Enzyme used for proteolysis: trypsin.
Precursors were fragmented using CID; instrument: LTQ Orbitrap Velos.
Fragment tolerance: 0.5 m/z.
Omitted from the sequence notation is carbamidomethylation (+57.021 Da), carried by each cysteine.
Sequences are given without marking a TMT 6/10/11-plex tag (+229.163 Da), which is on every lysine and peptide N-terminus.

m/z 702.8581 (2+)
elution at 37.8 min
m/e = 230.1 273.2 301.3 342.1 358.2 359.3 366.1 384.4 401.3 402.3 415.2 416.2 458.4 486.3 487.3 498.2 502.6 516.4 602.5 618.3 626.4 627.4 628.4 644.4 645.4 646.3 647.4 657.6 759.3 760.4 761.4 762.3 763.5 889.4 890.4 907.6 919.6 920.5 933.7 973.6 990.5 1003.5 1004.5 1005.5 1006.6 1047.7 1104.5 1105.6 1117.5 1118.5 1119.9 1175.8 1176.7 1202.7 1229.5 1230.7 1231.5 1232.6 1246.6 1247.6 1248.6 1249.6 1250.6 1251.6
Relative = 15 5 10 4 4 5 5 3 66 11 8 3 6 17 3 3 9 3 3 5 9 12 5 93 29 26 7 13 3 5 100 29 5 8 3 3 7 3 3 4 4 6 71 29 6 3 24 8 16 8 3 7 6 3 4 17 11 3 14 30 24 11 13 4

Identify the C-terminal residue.
Arginine [R].

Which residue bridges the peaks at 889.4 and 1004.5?
The gap comes to 115.1. The residue that fits is aspartate (D), residue mass 115.0.

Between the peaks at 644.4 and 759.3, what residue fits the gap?
It works out to 114.9, which fits aspartate (D) (residue mass 115.0).

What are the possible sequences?
1) AGGACDQDLIR (99%)

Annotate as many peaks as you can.
273.2  a1+
301.3  b1+
358.2  b2+
401.3  y3+
402.3  y3+ iso1
415.2  b3+
416.2  b3+ iso1
458.4  a4+
486.3  b4+
487.3  b4+ iso1
516.4  y4+
626.4  y5-H2O+
627.4  y5-NH3+
644.4  y5+
645.4  y5+ iso1
759.3  y6+
761.4  b6+
762.3  b6+ iso1
889.4  b7+
890.4  b7+ iso1
990.5  y8+
1004.5  b8+
1005.5  b8+ iso1
1104.5  y10+
1105.6  y10+ iso1
1117.5  b9+
1118.5  b9+ iso1
1230.7  b10+
1231.5  b10+ iso1